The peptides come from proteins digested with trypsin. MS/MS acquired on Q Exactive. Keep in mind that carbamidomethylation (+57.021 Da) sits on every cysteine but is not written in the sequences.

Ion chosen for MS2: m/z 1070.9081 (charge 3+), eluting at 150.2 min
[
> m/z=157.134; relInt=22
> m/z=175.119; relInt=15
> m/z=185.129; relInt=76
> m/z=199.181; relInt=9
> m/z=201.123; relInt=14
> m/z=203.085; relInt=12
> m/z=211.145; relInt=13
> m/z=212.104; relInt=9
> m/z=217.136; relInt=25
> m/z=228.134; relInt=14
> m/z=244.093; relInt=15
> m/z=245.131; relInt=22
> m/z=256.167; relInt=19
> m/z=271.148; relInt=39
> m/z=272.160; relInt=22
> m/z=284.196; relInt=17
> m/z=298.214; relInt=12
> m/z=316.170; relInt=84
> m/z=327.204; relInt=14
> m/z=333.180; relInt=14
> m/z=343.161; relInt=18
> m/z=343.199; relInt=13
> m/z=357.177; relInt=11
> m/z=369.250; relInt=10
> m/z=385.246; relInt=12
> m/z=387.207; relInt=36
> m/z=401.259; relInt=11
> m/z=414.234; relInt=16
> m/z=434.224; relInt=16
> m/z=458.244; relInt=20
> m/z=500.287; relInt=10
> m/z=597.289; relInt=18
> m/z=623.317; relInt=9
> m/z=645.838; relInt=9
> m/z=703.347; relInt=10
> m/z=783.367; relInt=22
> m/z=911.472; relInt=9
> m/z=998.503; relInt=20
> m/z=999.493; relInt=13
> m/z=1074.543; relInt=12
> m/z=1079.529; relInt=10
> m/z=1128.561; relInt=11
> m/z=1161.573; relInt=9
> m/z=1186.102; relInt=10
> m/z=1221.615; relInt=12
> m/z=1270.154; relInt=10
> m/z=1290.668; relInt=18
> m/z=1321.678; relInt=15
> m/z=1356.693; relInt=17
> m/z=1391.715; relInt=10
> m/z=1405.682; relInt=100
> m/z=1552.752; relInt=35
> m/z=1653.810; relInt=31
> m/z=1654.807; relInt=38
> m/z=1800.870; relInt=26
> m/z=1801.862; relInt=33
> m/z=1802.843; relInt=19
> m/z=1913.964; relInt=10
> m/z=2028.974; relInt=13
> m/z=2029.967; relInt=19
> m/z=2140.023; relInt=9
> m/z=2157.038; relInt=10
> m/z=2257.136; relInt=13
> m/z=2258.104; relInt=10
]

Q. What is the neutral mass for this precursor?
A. 3209.702 Da. Working: subtract the proton mass 1.00728 from the m/z, then multiply by 3.

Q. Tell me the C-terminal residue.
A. Lysine, symbol K.

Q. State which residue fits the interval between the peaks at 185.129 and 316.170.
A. Gap of 131.041 observed, consistent with residue mass 131.040 for methionine (M).

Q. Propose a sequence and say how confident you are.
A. {"IAMLAATGLIVQDLFTFPFYSKWYTGEK": 0.99}

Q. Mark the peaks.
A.
y11	1405.682
b3	316.170
b2	185.129
y13 M+1	1654.807
internal AMLA	387.207
y12	1552.752
y14 M+1	1801.862
y13	1653.810
y14	1800.870
internal ML-CO	217.136
internal TGL	272.160
internal ML	245.131
y6	783.367
a2	157.134
y8	998.503
internal LAA	256.167
y16 M+1	2029.967
y5	597.289
internal VQD	343.161
internal GLI	284.196
y4	434.224
internal QD	244.093
internal VQ	228.134
y3	333.180
y16	2028.974
internal ATGL	343.199
internal TGLI	385.246
internal AM	203.085
y18++	1128.561
internal QDL	357.177
y15	1913.964
b5	500.287
y17	2157.038
y21++	1270.154
y11++	703.347
y24++	1391.715
y9	1161.573
y7	911.472
internal PFYSK	623.317
y17-NH3	2140.023

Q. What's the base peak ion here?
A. For m/z 1405.682, the assignment is y11: the last 11 residues (PFYSKWYTGEK), charge 1+.

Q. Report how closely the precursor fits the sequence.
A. From the calculated m/z, 1070.8910, an error of +16.0 ppm follows.

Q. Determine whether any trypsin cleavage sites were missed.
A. Cleavage was missed after K22, for a total of 1.

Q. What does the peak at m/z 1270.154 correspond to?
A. m/z: 1270.154 | Ion: y21++ | Description: the last 21 residues (GLIVQDLFTFPFYSKWYTGEK), charge 2+